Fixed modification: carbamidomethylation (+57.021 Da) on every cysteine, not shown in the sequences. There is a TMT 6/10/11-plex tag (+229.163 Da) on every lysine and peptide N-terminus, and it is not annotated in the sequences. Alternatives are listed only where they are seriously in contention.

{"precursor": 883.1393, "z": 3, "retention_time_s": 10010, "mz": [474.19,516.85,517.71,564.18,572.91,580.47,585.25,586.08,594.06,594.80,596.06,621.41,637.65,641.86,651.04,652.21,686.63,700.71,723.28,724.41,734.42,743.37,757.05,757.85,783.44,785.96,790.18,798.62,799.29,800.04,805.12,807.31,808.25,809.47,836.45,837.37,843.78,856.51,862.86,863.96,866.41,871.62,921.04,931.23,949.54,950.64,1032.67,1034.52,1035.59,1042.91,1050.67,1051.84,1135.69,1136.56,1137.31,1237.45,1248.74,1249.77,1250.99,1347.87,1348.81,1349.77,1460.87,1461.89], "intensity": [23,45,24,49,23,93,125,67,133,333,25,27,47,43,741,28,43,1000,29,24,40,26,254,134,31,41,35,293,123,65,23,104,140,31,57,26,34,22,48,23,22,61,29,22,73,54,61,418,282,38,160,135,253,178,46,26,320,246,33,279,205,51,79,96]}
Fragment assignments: 594.80 is b8(2+) | 651.04 is b9(2+) | 700.71 is b10(2+) | 757.05 is b11(2+) | 798.62 is b12-H2O(2+) | 807.31 is b12(2+) | 836.45 is b5 | 837.37 is b5 iso1 | 949.54 is b6 | 950.64 is b6 iso1 | 1032.67 is b7-H2O | 1034.52 is y8 | 1035.59 is y8 iso1 | 1042.91 is b16(2+) | 1050.67 is b7 | 1051.84 is b7 iso1 | 1135.69 is y9 | 1136.56 is y9 iso1 | 1237.45 is b19(2+) | 1248.74 is y10 | 1249.77 is y10 iso1 | 1347.87 is y11 | 1348.81 is y11 iso1 | 1460.87 is y12
Top hit: FMTNLLTHLVITPEEDELFR
Confidence: very strong, 99%
Other possibilities: none
Mods: only the fixed ones
Explained intensity: 74%
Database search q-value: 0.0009
Neutral mass: 2646.396 Da

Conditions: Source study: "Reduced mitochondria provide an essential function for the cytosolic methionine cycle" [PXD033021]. Material from Paratrimastix pyriformis was analysed. Conditions of this sample: material: cells; tmt channels: differential centrifugation subcellular fractions (LOPIT). Proteins were proteolysed with trypsin. Instrument: Orbitrap Fusion, CID. Fragment m/z values are accurate only to about 0.5.